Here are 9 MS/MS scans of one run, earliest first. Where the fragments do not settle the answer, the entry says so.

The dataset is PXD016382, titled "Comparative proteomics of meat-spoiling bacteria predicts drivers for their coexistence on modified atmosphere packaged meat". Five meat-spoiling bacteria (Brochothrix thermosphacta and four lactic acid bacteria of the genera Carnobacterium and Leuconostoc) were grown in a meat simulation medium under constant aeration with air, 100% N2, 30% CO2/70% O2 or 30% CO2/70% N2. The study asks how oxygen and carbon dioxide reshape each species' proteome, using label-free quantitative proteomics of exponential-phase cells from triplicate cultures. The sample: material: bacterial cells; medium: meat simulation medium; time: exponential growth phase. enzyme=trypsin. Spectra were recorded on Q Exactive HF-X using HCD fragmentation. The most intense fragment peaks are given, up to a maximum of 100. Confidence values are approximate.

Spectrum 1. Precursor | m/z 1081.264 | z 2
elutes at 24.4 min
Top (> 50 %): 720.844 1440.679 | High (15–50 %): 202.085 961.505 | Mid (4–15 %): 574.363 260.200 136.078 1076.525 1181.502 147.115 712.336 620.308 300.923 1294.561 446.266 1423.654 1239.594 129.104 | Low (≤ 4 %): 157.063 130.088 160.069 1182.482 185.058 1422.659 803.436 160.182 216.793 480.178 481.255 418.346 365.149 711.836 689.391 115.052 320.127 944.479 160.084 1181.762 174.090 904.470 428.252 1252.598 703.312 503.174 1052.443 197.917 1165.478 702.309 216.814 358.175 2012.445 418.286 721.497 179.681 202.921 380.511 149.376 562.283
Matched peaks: -
Best hit: none found
Measured neutral mass: 2160.513 Da

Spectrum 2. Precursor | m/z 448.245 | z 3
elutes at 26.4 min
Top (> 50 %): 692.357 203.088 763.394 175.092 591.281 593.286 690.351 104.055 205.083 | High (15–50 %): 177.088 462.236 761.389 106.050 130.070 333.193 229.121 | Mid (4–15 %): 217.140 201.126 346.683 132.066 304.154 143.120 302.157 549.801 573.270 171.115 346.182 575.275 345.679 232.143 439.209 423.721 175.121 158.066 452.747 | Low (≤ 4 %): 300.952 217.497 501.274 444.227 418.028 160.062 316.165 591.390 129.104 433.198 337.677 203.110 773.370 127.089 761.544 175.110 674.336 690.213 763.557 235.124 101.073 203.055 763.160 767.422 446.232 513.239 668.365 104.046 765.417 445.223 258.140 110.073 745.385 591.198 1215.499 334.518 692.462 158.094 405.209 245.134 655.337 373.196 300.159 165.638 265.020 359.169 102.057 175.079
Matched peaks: -
Best hit: not identified
Measured neutral mass: 1341.713 Da

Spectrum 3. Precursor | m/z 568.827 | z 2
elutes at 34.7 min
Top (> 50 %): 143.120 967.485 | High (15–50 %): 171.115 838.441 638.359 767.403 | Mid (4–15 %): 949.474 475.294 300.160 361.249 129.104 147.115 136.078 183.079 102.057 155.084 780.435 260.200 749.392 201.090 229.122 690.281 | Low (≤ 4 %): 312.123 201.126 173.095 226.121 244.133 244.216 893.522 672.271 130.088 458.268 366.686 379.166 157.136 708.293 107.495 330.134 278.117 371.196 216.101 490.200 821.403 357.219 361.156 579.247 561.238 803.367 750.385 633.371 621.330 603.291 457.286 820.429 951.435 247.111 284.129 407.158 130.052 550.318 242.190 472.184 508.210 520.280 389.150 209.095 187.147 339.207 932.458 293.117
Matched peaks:
147.115 → y1
520.280 → y5
633.371 → y6
780.435 → y7
893.522 → y8
244.133 → b2
357.219 → b3
129.104 → y1-18
130.088 → y1-17
201.126 → y2-17
226.121 → b2-18
339.207 → b3-18
Best hit: DKIFLSQSAK 0.65
Measured neutral mass: 1135.639 Da
Looks chimeric with: AVEAEYNTLK/2 at m/z 569.30, with b2 171.115, y2 260.200, b3 300.160, y3 361.249, b4 371.196, y4 475.294, y5 638.359, y6 767.403, y7 838.441, y8 967.485

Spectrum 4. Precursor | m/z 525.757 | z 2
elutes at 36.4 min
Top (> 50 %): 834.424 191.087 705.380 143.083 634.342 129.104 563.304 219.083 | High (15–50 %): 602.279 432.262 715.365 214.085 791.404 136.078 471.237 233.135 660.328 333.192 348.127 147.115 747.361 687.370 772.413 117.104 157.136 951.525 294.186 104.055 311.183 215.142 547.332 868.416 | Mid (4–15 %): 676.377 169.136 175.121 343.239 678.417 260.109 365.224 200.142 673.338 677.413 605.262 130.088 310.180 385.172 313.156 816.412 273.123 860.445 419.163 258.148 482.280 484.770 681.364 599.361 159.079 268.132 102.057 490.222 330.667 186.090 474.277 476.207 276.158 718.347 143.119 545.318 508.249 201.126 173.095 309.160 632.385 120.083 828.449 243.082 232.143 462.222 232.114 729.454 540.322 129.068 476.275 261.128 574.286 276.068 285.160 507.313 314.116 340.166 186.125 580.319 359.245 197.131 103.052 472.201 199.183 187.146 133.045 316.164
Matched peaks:
147.115 → y1
294.186 → y2
547.332 → y5
676.377 → y6
791.404 → y7
260.109 → b2
129.104 → y1-18
130.088 → y1-17
232.114 → a2
102.057 → Imm-E
120.083 → Imm-F
133.045 → Imm-C(cam)
Best hit: VC(+57.02)DEGPVFK 0.90
Cleavages seen: 5 of 8 | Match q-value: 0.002 | Measured neutral mass: 1049.499 Da
Looks chimeric with: SMEAAMVTGR/2 at m/z 526.75, with y1 175.121, b2 219.083, y2 232.143, y3 333.192, b3 348.127, b4 419.163, y4 432.262, y5 563.304, y6 634.342, y7 705.380, y8 834.424

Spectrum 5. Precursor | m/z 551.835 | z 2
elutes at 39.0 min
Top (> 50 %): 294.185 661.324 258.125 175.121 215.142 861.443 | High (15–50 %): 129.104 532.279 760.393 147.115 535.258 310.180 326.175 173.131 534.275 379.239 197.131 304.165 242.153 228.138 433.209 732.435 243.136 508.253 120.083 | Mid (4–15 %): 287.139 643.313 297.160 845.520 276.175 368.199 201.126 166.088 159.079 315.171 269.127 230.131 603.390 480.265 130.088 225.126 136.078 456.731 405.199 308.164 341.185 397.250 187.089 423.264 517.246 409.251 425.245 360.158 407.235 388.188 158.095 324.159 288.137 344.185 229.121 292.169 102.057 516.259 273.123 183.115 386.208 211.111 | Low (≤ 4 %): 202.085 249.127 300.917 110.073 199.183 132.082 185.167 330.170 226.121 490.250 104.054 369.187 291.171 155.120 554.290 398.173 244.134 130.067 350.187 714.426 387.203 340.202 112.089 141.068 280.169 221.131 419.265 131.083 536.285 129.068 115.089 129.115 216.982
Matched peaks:
147.115 → y1
291.171 → y3
419.265 → y4
603.390 → y6
732.435 → y7
845.520 → y8
423.264 → y8^2
129.104 → y1-18
130.088 → y1-17
714.426 → y7-18
102.057 → Imm-E
Best hit: SGIIEAIKGSK 0.85
Cleavages seen: 6 of 10 | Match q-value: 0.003 | Protein match: TetR/AcrR family transcriptional regulator (RAK27_08260, A0AAW9JVJ9) | Protein's organism: Carnobacterium maltaromaticum | Measured neutral mass: 1101.655 Da

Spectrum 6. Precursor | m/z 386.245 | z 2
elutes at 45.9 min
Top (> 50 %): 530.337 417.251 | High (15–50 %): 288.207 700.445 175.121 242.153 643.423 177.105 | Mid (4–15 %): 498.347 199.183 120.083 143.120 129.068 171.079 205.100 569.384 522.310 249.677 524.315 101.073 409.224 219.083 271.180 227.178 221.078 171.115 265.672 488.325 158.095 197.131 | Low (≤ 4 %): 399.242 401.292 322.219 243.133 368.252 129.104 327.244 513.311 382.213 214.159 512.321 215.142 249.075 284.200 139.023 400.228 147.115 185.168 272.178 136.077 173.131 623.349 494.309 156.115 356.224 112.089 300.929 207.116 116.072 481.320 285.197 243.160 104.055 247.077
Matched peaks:
175.121 → y1
288.207 → y2
417.251 → y3
530.337 → y4
265.672 → y4^2
643.423 → y5
700.445 → y6
129.068 → b2
242.153 → b3
158.095 → y1-17
271.180 → y2-17
399.242 → y3-18
400.228 → y3-17
512.321 → y4-18
513.311 → y4-17
101.073 → a2
214.159 → a3
143.120 → internal-GL-28
171.115 → internal-GL
199.183 → internal-LL-28
227.178 → internal-LL
284.200 → internal-GLL
356.224 → internal-LLE
112.089 → Imm-R-17
Best hit: AGLLELR 0.95
Cleavages seen: 6 of 6 | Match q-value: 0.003 | Protein match: Phage tail family protein (RAK27_06030, A0AAW9K114) | Protein's organism: Carnobacterium maltaromaticum | Measured neutral mass: 770.475 Da

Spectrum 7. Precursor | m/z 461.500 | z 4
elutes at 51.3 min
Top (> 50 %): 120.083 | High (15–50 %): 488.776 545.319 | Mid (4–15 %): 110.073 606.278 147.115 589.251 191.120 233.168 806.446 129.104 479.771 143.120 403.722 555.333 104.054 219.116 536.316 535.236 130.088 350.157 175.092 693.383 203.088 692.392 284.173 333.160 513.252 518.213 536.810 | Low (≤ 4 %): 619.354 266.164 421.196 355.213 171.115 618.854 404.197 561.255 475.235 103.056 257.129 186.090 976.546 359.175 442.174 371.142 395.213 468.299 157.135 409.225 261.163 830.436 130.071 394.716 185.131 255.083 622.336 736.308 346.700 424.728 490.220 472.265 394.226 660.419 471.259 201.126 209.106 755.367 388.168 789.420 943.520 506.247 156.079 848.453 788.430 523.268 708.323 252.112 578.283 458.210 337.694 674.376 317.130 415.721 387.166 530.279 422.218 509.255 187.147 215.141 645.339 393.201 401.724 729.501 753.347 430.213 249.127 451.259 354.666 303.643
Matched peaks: -
Best hit: not identified
Measured neutral mass: 1841.971 Da

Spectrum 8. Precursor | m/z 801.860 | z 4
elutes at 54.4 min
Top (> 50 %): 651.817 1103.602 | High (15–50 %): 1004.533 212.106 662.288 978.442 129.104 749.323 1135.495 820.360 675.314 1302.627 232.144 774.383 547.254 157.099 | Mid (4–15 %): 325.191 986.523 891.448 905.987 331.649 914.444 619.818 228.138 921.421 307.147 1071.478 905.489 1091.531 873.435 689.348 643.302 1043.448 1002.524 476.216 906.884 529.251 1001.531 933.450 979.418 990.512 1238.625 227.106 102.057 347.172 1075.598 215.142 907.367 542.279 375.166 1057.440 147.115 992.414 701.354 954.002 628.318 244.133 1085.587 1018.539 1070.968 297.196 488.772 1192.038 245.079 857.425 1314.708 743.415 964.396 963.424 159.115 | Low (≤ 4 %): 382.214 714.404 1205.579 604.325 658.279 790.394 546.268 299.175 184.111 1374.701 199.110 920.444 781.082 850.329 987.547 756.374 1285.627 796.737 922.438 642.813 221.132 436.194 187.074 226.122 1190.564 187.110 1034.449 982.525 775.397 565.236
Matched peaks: -
Best hit: unknown
Measured neutral mass: 3203.411 Da

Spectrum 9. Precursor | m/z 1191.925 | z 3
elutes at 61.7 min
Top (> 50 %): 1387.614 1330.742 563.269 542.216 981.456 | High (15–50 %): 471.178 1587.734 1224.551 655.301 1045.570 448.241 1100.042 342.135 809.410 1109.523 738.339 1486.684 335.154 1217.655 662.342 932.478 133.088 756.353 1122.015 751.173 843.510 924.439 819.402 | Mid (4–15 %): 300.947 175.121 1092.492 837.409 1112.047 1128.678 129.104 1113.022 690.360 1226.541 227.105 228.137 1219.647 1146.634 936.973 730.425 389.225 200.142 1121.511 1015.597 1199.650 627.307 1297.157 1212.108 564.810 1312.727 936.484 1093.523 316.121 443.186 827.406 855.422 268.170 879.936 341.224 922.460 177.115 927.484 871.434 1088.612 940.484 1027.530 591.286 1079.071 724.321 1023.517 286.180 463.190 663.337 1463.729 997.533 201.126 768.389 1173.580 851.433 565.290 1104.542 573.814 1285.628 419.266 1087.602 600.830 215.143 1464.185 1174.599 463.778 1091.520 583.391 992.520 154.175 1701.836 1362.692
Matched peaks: -
Best hit: none found
Measured neutral mass: 3572.753 Da